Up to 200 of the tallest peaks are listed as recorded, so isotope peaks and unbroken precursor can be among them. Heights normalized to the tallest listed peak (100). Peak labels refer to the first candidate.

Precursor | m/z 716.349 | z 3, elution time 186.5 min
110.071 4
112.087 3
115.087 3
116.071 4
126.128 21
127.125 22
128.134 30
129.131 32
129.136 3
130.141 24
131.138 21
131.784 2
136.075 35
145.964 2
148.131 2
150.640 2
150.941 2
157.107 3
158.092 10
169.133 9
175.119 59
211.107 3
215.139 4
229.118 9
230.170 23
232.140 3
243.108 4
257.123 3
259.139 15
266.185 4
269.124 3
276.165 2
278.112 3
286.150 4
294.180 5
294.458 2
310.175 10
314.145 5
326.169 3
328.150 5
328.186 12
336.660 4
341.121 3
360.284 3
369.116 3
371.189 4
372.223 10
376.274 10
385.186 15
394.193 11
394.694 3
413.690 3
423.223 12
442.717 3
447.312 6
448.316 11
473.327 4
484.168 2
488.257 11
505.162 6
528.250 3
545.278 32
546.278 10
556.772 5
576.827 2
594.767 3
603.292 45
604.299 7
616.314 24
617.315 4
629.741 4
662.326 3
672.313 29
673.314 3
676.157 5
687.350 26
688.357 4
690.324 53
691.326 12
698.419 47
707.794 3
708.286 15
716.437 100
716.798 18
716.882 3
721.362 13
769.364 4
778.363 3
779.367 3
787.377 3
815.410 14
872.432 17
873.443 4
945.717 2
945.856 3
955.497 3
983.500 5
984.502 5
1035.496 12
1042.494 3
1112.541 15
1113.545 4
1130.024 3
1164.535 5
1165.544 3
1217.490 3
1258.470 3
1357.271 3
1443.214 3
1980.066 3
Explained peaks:
175.119: y1
232.140: y2
545.278: y7
616.314: y8
687.350: y9
815.410: y11
872.432: y12
1035.496: y13
1164.535: y14
603.292: b4
690.324: b5
787.377: b6
983.500: b8
1112.541: b9
157.107: y1-H2O
158.092: y1-NH3
286.150: y3-NH3
528.250: y7-NH3
371.189: y10-NH3++
672.313: b5-H2O
769.364: b6-H2O
662.326: a5
955.497: a8
211.107: int(VE-H2O)
229.118: int(VE)
243.108: int(AGGG)
257.123: int(GGAA)
278.112: int(YGG)
294.180: int(PPV)
326.169: int(PVE)
423.223: int(PPVE)
112.087: imm. R-NH3
136.075: imm. Y
230.170: tag ion
126.128: tag reporter
127.125: tag reporter
128.134: tag reporter
129.131: tag reporter
129.136: tag reporter
130.141: tag reporter
131.138: tag reporter
546.278: y7 isotope
604.299: b4 isotope
617.315: y8 isotope
673.314: b5-H2O isotope
688.357: y9 isotope
691.326: b5 isotope
873.443: y12 isotope
984.502: b8 isotope
1113.545: b9 isotope
1165.544: y14 isotope
Top hit: [+229.1629]-GSNDSPPVEYGGAAAGGGAAGR
Estimated confidence: 0.99
Next best: none found
Mods: a TMT 6/10/11-plex tag on the N-terminus; Theoretical neutral mass: 2146.0242 Da; Share of listed intensity explained: 60%; Protein: Argonaute-like protein (CHLRE_04g214250v5, A0A2K3DTU5); Protein positions: 681-702; Protein's organism: Chlamydomonas reinhardtii; Observed mass: 2146.025 Da; Order taken from the database: G1-D4, P7-V8, G12-A13, G16-A20

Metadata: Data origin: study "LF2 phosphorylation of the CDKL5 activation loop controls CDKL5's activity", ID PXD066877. The sample was obtained from Chlamydomonas reinhardtii. Experimental condition: method: TMT 6-plex, Q Exactive Plus. The protease used was trypsin. MS2 fragmentation method: HCD.